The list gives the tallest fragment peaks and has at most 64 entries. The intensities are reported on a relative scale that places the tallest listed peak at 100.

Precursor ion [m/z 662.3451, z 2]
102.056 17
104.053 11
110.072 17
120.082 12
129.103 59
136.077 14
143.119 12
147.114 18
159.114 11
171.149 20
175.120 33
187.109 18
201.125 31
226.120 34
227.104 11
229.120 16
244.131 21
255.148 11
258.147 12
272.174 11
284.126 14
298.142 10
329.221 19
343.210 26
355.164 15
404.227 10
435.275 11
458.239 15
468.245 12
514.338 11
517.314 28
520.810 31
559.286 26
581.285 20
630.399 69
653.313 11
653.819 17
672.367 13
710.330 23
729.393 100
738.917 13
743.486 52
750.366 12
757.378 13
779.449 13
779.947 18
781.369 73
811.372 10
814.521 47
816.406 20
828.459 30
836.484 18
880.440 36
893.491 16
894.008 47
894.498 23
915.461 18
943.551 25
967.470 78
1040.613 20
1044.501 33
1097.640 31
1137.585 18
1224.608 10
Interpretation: VSGLSVAEMFQR
Estimated confidence: 0.99
Lower-ranked matches: none in contention
Calculated mass: 1322.6653 Da
Bonds covered: 9 of 11
Source protein: Multifunctional fusion protein (aroK, A0A8S0WYP1)
Measured neutral mass: 1322.676 Da
Order not fixed by the main ion series: M9-Q11
Labelled peaks:
175.120  y1 +R
581.285  y4 +MFQ
710.330  y5 +E
781.369  y6 +A
880.440  y7 +V
967.470  y8 +S
1137.585  y10 +GL
1224.608  y11 +S
187.109  b2 +VS
244.131  b3 +G
226.120  b3-H2O
159.114  a2
258.147  internal SGL
102.056  immonium E
104.053  immonium M
120.082  immonium F

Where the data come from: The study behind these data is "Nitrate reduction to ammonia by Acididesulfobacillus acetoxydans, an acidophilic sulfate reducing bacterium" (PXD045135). The sample originates from Acididesulfobacillus acetoxydans. The sample: strain: DSM 29876; material: cells; medium: anoxic basal medium with glycerol and yeast extract; time: mid-exponential phase; treatment: nitrate as electron acceptor (20 mM nitrate). The peptides come from proteins digested with trypsin. How were the spectra acquired? On Orbitrap Exploris 480, using HCD.